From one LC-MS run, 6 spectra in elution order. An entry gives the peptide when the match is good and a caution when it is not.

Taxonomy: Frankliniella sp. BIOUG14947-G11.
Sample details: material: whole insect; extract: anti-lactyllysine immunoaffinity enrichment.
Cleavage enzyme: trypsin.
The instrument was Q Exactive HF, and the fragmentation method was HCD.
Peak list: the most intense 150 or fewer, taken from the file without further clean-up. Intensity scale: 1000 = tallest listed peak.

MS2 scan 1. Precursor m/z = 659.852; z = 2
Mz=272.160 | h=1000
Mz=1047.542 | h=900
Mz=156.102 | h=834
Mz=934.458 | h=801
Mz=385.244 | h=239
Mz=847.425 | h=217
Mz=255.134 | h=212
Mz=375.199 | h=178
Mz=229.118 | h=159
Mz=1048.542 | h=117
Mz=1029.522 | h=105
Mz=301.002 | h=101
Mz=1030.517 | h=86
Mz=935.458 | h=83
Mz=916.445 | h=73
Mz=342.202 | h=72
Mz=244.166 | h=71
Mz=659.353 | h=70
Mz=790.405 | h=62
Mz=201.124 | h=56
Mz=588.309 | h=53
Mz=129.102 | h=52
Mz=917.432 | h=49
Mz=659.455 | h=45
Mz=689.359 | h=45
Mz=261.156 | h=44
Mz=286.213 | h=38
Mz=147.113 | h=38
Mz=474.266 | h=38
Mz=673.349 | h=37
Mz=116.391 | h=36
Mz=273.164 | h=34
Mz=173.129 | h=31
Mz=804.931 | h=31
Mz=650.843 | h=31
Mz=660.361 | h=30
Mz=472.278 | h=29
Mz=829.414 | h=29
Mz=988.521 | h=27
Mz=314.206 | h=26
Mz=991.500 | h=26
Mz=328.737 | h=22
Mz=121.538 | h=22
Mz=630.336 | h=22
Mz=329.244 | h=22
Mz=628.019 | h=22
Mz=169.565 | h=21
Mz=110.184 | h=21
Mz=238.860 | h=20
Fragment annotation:
- y1-H2O, 129.102
- y1, 147.113
- int. LS-CO, 173.129
- int. LS, 201.124
- a2, 244.166
- b2-NH3, 255.134
- y2, 261.156
- b2, 272.160
- b2 M+1, 273.164
- int. K[+72.0211]L-CO, 286.213
- int. K[+72.0211]L, 314.206
- y3, 375.199
- b3, 385.244
- b4, 472.278
- y4, 474.266
- y5, 588.309
- parent-H2O^2, 650.843
- y6, 689.359
- y7, 790.405
- y8-H2O, 829.414
- y8, 847.425
- y9-H2O, 916.445
- y9-NH3, 917.432
- y9, 934.458
- y9 M+1, 935.458
- y10, 1047.542
- y10 M+1, 1048.542
Match: AK[+72.0211]LSGTTNVNNK
ID confidence: 0.90

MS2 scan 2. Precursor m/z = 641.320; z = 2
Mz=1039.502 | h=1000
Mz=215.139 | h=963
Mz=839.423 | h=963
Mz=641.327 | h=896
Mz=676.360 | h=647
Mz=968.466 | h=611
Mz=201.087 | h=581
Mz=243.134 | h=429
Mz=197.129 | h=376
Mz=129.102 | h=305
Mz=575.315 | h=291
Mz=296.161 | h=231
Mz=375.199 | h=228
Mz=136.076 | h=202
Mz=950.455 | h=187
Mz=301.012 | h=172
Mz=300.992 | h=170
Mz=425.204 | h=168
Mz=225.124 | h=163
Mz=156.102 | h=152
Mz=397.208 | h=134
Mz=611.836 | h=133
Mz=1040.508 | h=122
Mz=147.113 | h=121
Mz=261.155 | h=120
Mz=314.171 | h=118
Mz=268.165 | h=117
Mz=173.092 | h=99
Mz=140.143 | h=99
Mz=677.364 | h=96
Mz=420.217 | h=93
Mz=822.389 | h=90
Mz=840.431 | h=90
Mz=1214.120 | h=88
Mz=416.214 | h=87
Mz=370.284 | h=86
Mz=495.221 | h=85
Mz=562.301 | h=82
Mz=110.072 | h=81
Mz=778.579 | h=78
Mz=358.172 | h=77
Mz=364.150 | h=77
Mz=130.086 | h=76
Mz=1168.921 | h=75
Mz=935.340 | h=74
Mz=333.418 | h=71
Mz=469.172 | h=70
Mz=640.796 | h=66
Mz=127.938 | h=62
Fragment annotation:
- y1-H2O, 129.102
- y1-NH3, 130.086
- imm(Y), 136.076
- y1, 147.113
- int. AE-CO, 173.092
- int. AE, 201.087
- a2, 215.139
- b2-H2O, 225.124
- b2, 243.134
- y2, 261.155
- b3-H2O, 296.161
- b3, 314.171
- y3-NH3, 358.172
- int. AEY, 364.150
- y3, 375.199
- int. TK[+72.0211]N, 416.214
- y6^2, 420.217
- b4-H2O, 425.204
- y4, 575.315
- y5, 676.360
- y5 M+1, 677.364
- y6-NH3, 822.389
- y6, 839.423
- y6 M+1, 840.431
- y7-H2O, 950.455
- y7, 968.466
- y8, 1039.502
- y8 M+1, 1040.508
Match: ELAEYTK[+72.0211]NNK
ID confidence: 0.90

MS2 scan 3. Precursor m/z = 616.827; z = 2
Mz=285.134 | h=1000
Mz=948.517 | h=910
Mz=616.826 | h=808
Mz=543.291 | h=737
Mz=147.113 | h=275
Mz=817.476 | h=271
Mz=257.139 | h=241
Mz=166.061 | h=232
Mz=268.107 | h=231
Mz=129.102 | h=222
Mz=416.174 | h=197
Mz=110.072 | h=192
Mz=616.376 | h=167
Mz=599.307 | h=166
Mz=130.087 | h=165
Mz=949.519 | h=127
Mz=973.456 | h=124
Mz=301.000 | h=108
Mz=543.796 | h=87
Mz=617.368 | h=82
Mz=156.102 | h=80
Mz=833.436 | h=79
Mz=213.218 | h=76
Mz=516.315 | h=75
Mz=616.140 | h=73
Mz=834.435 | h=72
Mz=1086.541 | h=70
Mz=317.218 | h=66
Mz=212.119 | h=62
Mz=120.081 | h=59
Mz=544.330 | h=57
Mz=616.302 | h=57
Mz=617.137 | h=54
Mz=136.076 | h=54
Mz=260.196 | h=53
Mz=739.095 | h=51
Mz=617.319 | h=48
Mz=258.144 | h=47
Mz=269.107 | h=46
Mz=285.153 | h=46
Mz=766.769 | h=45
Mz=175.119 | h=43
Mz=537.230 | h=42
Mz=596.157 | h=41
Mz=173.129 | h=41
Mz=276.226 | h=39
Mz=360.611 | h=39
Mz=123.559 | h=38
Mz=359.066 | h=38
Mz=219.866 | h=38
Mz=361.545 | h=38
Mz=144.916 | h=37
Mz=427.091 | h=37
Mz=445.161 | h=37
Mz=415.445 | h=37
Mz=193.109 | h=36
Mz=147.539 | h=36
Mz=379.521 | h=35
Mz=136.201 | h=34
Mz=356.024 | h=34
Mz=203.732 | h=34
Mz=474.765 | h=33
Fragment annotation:
- imm(H), 110.072
- imm(F), 120.081
- y1-H2O, 129.102
- y1-NH3, 130.087
- y1, 147.113
- a2, 257.139
- a2 M+1, 258.144
- y2, 260.196
- int. HM, 269.107
- b2, 285.134
- y3, 317.218
- b3, 416.174
- y8^2, 474.765
- y5, 516.315
- y9^2, 543.291
- y9^2 M+1, 543.796
- parent^2, 616.826
- y7, 817.476
- y8, 948.517
- y8 M+1, 949.519
- b8, 973.456
- b9, 1086.541
Match: FHMK[+72.0211]TAQGIK
ID confidence: 0.85
Other contenders: another sequence or form, 0.15

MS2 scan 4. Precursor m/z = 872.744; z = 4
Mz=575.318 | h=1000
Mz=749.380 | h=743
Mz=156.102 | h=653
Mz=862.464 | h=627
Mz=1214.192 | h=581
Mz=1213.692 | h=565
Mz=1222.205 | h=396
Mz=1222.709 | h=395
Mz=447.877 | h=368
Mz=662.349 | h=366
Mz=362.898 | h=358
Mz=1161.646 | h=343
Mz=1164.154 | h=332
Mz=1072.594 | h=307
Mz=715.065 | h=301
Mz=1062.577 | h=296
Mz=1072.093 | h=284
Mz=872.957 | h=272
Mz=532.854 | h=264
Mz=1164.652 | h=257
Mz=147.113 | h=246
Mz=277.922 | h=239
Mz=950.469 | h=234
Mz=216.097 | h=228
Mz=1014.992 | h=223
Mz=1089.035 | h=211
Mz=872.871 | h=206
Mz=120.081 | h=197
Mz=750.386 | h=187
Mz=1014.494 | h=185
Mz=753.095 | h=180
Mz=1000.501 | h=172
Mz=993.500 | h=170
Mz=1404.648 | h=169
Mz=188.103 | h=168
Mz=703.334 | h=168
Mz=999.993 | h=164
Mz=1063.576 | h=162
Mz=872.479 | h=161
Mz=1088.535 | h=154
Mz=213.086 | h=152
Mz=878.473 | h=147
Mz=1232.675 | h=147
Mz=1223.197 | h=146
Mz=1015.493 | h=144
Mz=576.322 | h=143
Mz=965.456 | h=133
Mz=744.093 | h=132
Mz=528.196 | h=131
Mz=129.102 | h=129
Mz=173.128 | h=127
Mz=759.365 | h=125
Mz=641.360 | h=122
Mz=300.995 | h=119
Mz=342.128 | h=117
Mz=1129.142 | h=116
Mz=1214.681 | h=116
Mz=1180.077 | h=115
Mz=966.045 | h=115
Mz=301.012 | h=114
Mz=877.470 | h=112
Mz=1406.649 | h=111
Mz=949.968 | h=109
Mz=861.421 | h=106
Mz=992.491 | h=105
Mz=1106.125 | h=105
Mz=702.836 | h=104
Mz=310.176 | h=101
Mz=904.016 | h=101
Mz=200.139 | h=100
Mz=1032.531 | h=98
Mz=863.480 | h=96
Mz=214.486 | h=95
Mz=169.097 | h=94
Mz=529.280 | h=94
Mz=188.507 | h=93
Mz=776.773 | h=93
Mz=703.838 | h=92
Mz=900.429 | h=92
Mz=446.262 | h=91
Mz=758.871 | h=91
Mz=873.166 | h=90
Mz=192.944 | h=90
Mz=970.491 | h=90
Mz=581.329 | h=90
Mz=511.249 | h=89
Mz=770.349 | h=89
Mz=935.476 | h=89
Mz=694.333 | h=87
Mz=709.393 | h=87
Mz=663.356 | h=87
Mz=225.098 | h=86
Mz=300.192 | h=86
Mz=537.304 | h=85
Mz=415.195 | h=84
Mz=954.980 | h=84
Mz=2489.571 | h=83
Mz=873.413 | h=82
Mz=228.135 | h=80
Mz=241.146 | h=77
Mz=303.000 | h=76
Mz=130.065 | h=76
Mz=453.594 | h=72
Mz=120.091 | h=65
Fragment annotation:
- y1-H2O, 129.102
- y1, 147.113
- int. AP, 169.097
- a2, 188.103
- int. NL-CO, 200.139
- b2, 216.097
- int. NL, 228.135
- int. VK[+72.0211], 300.192
- y2, 310.176
- b5, 415.195
- b6-NH3, 511.249
- y5, 575.318
- y5 M+1, 576.322
- y10^2, 581.329
- b7, 641.360
- y6, 662.349
- y6 M+1, 663.356
- b21^3, 715.065
- y7, 749.380
- y7 M+1, 750.386
- y8, 862.464
- y9, 1062.577
- y9 M+1, 1063.576
- b21^2, 1072.093
- b21^2 M+1, 1072.594
- y10, 1161.646
- b23^2, 1164.154
- b23^2 M+1, 1164.652
- b24^2, 1213.692
- b24^2 M+1, 1214.192
- y11, 1232.675
Match: NTGAALLKPQKPLKDDAPAVNLAVK[+72.0211]LSSPPAYK
ID confidence: 0.40
Other contenders: another sequence or form, 0.60

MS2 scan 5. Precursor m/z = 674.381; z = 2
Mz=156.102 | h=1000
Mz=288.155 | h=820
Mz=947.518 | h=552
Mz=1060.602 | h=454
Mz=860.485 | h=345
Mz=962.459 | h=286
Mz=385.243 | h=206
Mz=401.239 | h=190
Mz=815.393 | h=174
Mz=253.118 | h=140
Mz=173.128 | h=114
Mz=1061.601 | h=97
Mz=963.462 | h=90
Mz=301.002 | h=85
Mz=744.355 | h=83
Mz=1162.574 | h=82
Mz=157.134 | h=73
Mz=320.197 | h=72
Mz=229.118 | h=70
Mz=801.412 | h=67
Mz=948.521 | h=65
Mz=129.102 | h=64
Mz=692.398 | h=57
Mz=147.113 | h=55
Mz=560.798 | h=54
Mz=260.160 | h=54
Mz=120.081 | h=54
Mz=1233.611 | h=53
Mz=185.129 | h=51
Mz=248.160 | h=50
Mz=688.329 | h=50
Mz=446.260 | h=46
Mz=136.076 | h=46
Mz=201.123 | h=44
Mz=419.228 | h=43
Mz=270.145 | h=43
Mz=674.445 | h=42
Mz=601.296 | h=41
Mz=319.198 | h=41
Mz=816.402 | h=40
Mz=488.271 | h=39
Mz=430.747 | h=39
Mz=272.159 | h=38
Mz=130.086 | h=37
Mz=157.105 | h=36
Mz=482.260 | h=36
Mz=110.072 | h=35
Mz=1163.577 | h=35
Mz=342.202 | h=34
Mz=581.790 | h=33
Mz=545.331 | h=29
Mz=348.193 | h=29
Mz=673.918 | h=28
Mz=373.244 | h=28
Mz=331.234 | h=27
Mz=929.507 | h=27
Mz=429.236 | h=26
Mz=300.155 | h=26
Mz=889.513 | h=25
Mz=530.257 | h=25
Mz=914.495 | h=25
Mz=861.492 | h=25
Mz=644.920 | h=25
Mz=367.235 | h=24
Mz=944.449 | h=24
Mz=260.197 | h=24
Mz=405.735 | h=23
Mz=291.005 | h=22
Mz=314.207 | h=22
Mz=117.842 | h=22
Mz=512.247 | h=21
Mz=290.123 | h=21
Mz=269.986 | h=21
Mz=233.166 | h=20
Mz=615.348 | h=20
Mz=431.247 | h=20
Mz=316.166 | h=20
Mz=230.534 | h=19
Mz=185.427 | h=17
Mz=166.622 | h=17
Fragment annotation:
- imm(F), 120.081
- y1-H2O, 129.102
- y1-NH3, 130.086
- y1, 147.113
- int. AI-CO, 157.134
- int. IS-CO, 173.128
- int. AI, 185.129
- int. IS, 201.123
- a2, 260.160
- y2, 260.197
- b2-H2O, 270.145
- b2, 288.155
- int. DAI, 300.155
- y3-NH3, 314.207
- int. PAF, 316.166
- y3, 331.234
- a3, 373.244
- b3, 401.239
- y4-NH3, 429.236
- y8^2, 430.747
- y8^2 M+1, 431.247
- y4, 446.260
- b4, 488.271
- int. PAFVD, 530.257
- y5, 545.331
- int. PAFVDA, 601.296
- y6, 692.398
- y8, 860.485
- y8 M+1, 861.492
- y9-H2O, 929.507
- y9, 947.518
- y9 M+1, 948.521
- y10, 1060.602
- y10 M+1, 1061.601
Match: SK[+72.0211]ISPAFVDAIK
ID confidence: 0.45
Other contenders: SK[+72.0211]LSPAFVDAIK, 0.40
These differ only by I and L, which have the same mass.

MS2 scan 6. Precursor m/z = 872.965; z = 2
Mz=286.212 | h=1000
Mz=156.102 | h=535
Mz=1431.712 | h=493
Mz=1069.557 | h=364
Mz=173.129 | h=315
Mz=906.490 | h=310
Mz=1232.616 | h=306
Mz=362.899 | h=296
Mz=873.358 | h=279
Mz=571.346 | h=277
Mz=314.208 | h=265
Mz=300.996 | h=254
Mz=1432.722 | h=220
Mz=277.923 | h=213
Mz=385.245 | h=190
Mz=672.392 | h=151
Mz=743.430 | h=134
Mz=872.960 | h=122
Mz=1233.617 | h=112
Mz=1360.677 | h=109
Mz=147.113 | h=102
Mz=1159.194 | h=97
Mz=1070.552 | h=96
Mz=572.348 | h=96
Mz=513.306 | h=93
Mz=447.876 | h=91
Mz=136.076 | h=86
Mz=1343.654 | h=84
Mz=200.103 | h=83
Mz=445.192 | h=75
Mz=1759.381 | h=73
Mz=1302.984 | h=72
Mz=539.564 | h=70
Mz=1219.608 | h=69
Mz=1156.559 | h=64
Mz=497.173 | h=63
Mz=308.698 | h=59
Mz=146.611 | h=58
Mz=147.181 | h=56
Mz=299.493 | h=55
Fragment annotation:
- imm(Y), 136.076
- y1, 147.113
- a1, 173.129
- int. AQ, 200.103
- a2, 286.212
- b2, 314.208
- b3, 385.245
- b4, 513.306
- y5, 571.346
- y5 M+1, 572.348
- y6, 672.392
- y7, 743.430
- parent^2, 872.960
- y8, 906.490
- y9, 1069.557
- y9 M+1, 1070.552
- b9-H2O, 1156.559
- y10, 1232.616
- y10 M+1, 1233.617
- y11-NH3, 1343.654
- y11, 1360.677
- y12, 1431.712
- y12 M+1, 1432.722
Match: K[+72.0211]IAQYYYATPDLVK
ID confidence: 0.90